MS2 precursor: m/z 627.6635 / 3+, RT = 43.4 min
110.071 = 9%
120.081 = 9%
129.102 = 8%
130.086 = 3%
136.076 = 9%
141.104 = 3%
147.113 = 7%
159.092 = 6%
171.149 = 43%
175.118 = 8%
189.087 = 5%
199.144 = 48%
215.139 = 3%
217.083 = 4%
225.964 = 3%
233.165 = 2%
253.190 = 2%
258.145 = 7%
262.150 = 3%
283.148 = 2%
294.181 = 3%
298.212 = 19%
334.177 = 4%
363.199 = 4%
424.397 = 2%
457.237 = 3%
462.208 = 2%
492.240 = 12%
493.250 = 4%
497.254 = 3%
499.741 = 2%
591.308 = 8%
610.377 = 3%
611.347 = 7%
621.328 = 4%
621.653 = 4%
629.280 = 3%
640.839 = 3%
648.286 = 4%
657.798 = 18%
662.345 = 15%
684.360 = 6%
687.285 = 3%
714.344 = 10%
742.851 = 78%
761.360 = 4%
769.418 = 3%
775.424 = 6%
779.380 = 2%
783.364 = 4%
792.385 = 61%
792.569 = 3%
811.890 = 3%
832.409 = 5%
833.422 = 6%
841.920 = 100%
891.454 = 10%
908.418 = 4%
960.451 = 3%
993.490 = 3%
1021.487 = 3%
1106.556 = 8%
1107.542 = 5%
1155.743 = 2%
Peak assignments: 175.118 y1 | 262.150 y2 | 363.199 y3 | 492.240 y4 | 591.308 y5 | 662.345 y6 | 775.424 y7 | 629.280 y12^2+ | 657.798 y13^2+ | 714.344 y14^2+ | 742.851 y15^2+ | 792.385 y16^2+ | 841.920 y17^2+ | 891.454 y18^2+ | 199.144 b2 | 298.212 b3 | 1106.556 b12 | 171.149 a2 | 621.653 precursor-H2O^3+ | 189.087 internal-TS
Proposed sequence: VVVVGIGNSGSDIAVETSR with a sodium ion in place of a proton (+21.982 Da) (unlocalised)
Probability correct: 0.90

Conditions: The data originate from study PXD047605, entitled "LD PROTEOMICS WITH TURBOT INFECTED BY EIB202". The sample was taken from Scophthalmus maximus. Proteins were subjected to digestion with trypsin. Fragmentation: HCD; instrument: Q Exactive HF.